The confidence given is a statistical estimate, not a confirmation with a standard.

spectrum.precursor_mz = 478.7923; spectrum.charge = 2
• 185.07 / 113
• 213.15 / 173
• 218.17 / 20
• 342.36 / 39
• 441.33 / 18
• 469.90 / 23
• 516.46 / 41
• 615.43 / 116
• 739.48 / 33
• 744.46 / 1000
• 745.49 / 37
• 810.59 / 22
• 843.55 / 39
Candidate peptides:
#1 IVEVNALAK [confident, 99%]
Modifications: none
Calculated mass: 955.5702 Da
Share of listed intensity explained: 100%
Bonds covered: 6 of 8
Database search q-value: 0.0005
Observed mass: 955.570 Da
Fragment matches:
185.07,a_2
213.15,b_2
218.17,y_2
342.36,b_3
441.33,b_4
469.90,precursor-H2O^2
516.46,y_5
615.43,y_6
739.48,b_7
744.46,y_7
745.49,y_7 isotope
810.59,b_8
843.55,y_8

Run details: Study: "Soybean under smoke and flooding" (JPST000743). Conditions of this sample: organism: Glycine max. The protease here was trypsin. Analysis was carried out on LTQ Orbitrap. Expect fragment mass errors of up to 0.5 m/z.